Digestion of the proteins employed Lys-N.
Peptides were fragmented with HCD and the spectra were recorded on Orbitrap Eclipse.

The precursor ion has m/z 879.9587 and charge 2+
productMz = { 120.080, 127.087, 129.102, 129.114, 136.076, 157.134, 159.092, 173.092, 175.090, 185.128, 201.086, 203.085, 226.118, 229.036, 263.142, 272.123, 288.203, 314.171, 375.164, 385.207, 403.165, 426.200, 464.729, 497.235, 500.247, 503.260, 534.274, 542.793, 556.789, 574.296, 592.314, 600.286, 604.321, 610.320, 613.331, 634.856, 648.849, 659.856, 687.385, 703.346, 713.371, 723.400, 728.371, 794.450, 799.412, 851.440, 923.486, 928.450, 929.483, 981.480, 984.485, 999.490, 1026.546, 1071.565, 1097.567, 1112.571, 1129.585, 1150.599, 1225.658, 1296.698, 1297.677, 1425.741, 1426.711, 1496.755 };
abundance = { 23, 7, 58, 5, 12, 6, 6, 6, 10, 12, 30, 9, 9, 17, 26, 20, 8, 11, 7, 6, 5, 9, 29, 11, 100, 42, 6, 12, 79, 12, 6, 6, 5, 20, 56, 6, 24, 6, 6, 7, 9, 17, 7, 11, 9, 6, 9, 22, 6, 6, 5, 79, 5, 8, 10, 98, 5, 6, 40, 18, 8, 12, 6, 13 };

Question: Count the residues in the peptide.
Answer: Residue count: 17.

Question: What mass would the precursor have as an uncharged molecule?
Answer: A neutral mass of 1757.903 Da follows from (m/z − 1.00728) × 2.

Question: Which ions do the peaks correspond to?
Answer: 263.142 (y2), 503.260 (b5), 728.371 (b7), 799.412 (b8), 928.450 (b9), 464.729 (b9(2+)), 999.490 (b10), 500.247 (b10(2+)), 1112.571 (b11), 556.789 (b11(2+)), 1225.658 (b12), 613.331 (b12(2+)), 1296.698 (b13), 648.849 (b13(2+)), 1425.741 (b14), 713.371 (b14(2+)), 981.480 (b10-H2O), 604.321 (b12-H2O(2+)), 157.134 (internal AL-CO), 173.092 (internal AE-CO), 175.090 (internal AM-CO), 185.128 (internal AL), 201.086 (internal AE), 203.085 (internal AM), 226.118 (internal PQ), 272.123 (internal AEA), 314.171 (internal EAL), 375.164 (internal GPGY), 385.207 (internal AEAL), 403.165 (internal AEAM), 426.200 (internal PQAE), 497.235 (internal PQAEA), 610.320 (internal PQAEAL), 136.076 (imm(Y))

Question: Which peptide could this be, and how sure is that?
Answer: KGPGYPQAEALLAEAML 99%

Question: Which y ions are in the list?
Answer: y2.

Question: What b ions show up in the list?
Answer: b5, b7, b8, b9, b10, b11, b12, b13 and b14.